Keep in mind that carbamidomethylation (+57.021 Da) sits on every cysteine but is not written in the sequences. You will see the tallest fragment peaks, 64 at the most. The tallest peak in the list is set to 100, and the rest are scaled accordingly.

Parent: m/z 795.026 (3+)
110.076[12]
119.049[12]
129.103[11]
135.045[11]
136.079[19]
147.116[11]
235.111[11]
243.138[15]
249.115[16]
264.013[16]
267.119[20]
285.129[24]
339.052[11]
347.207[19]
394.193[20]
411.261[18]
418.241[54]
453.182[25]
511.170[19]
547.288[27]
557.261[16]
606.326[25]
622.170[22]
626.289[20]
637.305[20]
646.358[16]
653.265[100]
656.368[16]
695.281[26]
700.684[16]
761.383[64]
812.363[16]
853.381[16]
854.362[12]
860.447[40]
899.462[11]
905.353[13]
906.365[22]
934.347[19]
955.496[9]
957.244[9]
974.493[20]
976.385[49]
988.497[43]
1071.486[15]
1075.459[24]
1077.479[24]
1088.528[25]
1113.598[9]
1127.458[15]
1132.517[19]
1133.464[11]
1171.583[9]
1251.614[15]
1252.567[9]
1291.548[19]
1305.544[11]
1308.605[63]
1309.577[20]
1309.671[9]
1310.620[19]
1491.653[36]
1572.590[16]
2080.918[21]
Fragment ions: y3 +ATR 347.21 | y4 +A 418.24 | y5 +E 547.29 | y6 +V 646.36 | y7 +D 761.38 | y8 +V 860.45 | y9 +N 974.49 | y10 +N 1088.53 | y11 +Y 1251.61 | y12 +G 1308.61 | b9 905.35 | b9(2+) 453.18 | b10 +A 976.39 | b11 +V 1075.46 | y10-NH3 1071.49 | immonium Y 136.08
Sequence: AGGHAYSNM(ox)AVGYNNVDVEAATR
Confidence in the match: high
Molecular formula: C99H151N31O36S
Theoretical neutral mass: 2382.0659 Da
Neutral mass: 2382.056 Da
Order not shown by the fragments: A1-M9, A21-R23

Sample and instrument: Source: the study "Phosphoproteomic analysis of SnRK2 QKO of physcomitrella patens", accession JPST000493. The study looks for phosphoproteins that act downstream of SnRK2 protein kinases in abscisic acid (ABA) signalling in the moss Physcomitrella patens. Phosphoproteomes of a SnRK2 quadruple knockout mutant were measured by label-free LC-MS/MS, presumably alongside wild type. Sample conditions: organism: Physcomitrella patens. The enzyme used for digestion was trypsin. The measurements were made on TripleTOF 5600.